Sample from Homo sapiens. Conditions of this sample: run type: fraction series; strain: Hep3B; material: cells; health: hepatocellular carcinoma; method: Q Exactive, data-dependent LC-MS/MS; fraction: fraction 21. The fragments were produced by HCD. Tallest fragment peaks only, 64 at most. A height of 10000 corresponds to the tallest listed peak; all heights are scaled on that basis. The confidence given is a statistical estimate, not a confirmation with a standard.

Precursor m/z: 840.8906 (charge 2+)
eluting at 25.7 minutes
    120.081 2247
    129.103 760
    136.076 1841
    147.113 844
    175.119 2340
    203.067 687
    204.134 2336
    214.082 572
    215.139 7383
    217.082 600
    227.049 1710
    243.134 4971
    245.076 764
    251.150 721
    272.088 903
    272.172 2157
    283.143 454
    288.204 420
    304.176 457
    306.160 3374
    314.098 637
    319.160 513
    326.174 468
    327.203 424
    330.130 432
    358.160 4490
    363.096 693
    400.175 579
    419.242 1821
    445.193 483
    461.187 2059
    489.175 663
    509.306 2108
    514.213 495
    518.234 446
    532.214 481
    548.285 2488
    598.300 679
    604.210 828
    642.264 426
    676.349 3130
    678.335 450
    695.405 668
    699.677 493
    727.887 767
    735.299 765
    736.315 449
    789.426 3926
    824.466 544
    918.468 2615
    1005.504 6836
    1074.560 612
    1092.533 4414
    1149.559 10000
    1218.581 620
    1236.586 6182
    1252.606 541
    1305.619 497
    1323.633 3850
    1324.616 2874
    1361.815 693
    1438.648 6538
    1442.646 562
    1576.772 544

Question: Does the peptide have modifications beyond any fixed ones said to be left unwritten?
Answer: No reportable modification.

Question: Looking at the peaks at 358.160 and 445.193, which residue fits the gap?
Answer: The step is 87.033; serine (S) has residue mass 87.032 and matches it.

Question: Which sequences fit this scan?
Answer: LEDSSGSSELQEIMR (confidence 0.99)

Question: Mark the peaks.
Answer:
y1	175.119
int. DS	203.067
a2	215.139
int. SE	217.082
b2	243.134
int. ED	245.076
y2	306.160
b3	358.160
y3	419.242
b4	445.193
b5-H2O	514.213
y4	548.285
y5	676.349
y6	789.426
y7	918.468
y8	1005.504
y9	1092.533
y10	1149.559
y11-H2O	1218.581
y11	1236.586
y12-H2O	1305.619
y12	1323.633
y13	1438.648

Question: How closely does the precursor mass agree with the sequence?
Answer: Calculated m/z 840.8909 implies an error of -0.3 ppm.